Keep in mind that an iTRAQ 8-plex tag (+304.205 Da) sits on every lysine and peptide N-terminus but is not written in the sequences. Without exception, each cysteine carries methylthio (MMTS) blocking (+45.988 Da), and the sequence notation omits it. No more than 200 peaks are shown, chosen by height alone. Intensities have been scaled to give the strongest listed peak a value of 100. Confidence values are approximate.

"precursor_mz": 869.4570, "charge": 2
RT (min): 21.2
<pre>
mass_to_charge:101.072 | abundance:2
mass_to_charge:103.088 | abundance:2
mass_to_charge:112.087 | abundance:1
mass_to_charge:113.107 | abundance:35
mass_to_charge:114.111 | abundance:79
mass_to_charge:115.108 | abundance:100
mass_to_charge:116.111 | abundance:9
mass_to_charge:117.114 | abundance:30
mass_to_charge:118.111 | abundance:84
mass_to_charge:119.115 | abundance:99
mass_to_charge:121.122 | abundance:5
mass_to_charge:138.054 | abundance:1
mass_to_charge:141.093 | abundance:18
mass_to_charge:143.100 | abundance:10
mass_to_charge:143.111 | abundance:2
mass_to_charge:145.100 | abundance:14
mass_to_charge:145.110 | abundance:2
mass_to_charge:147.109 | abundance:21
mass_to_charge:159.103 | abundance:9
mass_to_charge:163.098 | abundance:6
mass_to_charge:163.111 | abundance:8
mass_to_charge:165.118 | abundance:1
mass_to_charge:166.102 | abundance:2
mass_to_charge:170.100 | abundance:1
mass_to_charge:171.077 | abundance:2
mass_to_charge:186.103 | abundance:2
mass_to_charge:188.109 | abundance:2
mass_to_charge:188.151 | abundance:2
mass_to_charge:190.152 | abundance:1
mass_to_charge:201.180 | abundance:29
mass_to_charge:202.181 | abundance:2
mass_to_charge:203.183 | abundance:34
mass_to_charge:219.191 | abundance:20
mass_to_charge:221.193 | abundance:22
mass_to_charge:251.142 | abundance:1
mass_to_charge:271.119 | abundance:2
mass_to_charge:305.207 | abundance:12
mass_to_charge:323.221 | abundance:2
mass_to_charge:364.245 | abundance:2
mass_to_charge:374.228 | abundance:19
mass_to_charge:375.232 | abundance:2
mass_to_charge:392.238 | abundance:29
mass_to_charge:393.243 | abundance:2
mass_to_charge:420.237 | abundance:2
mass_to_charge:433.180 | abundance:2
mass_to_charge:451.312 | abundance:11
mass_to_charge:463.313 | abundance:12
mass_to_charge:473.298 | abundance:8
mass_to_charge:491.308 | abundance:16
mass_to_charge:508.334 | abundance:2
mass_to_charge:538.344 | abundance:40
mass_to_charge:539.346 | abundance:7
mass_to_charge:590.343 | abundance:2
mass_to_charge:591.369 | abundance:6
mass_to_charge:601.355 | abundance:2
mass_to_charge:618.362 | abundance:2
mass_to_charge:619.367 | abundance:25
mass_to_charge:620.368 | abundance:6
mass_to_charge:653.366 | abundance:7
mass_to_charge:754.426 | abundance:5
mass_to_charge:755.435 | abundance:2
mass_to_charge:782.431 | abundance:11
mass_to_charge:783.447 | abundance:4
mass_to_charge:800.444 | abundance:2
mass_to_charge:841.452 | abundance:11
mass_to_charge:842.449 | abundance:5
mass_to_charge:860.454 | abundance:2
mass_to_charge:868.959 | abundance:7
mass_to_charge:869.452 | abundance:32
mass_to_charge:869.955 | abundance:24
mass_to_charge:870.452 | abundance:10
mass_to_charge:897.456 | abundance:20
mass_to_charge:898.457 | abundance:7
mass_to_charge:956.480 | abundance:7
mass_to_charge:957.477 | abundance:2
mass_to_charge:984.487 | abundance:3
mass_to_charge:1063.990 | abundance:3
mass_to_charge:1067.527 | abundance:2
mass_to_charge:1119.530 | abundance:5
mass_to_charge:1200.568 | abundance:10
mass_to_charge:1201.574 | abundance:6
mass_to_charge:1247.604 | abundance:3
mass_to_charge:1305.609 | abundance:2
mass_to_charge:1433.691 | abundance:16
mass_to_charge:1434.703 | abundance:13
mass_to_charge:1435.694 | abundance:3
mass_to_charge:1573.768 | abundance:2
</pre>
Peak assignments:
451.312 → y1 +K
538.344 → y2 +S
653.366 → y3 +D
754.426 → y4 +T
841.452 → y5 +S
956.480 → y6 +D
1119.530 → y7 +Y
1247.604 → y8 +Q
392.238 → b1 +S
491.308 → b2 +V
619.367 → b3 +Q
782.431 → b4 +Y
897.456 → b5 +D
984.487 → b6 +S
1200.568 → b8 +TD
473.298 → b2-H2O
601.355 → b3-H2O
1067.527 → b7-H2O
364.245 → a1
463.313 → a2
591.369 → a3
860.454 → prec-H2O 2+
869.452 → prec 2+
113.107 → reporter ion
114.111 → reporter ion
115.108 → reporter ion
116.111 → reporter ion
117.114 → reporter ion
118.111 → reporter ion
119.115 → reporter ion
121.122 → reporter ion
393.243 → b1 isotope
539.346 → y2 isotope
620.368 → b3 isotope
755.435 → y4 isotope
842.449 → y5 isotope
869.955 → prec 2+ isotope
870.452 → prec 2+ 2nd isotope
898.457 → b5 isotope
957.477 → y6 isotope
1201.574 → b8 isotope
Best candidate: SVQYDSTDSK (prob. 99%)
Chemical formula: C60[13C]14H120N18[15N]2O27; Monoisotopic mass: 1736.9042 Da; Explained intensity: 71%; Bond coverage: 9 of 9; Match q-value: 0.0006

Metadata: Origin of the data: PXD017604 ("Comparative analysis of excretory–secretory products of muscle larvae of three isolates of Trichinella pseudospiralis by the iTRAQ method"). The sample analysed here came from Trichinella pseudospiralis. Sample details: material: excretory-secretory products of muscle larvae; time: muscle larva stage; isolates mixed: USA, Australia, Russia (2 channels each). Cleavage enzyme: trypsin. The measurements were made on Q Exactive.